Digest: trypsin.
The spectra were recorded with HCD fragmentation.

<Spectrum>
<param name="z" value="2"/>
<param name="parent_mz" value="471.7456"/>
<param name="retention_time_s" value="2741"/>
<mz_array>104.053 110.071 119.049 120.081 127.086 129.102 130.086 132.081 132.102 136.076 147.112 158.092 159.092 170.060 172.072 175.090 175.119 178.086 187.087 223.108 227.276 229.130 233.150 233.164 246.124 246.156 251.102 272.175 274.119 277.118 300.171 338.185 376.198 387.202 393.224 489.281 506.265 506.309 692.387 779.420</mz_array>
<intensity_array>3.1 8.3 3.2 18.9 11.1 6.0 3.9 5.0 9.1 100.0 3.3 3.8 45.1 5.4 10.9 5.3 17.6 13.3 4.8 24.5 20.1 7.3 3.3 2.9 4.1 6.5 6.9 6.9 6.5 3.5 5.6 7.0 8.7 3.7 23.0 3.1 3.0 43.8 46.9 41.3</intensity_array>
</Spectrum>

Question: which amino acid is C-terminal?
Arginine, symbol R.

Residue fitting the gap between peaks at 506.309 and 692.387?
Observed difference: 186.078. Matching residue: tryptophan (W). Residue mass: 186.079.

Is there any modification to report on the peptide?
No, none to report.

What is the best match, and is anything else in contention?
YSWLFAR
Conf.: 99%

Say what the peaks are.
y1+ at 175.119, y2+ at 246.156, y3+ at 393.224, y4+ at 506.309, y5+ at 692.387, y6+ at 779.420, b2+ at 251.102, y1-NH3+ at 158.092, y2-NH3+ at 229.130, y3-NH3+ at 376.198, y4-NH3+ at 489.281, y5-NH3++ at 338.185, a2+ at 223.108, int SW-CO at 246.124, int WL-CO at 272.175, int SW at 274.119, int WL at 300.171, int SWL at 387.202, imm(F) at 120.081, imm(Y) at 136.076, imm(W) at 159.092

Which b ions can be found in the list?
b2.

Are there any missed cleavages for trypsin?
No, none.

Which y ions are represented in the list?
y1, y2, y3, y4, y5 and y6.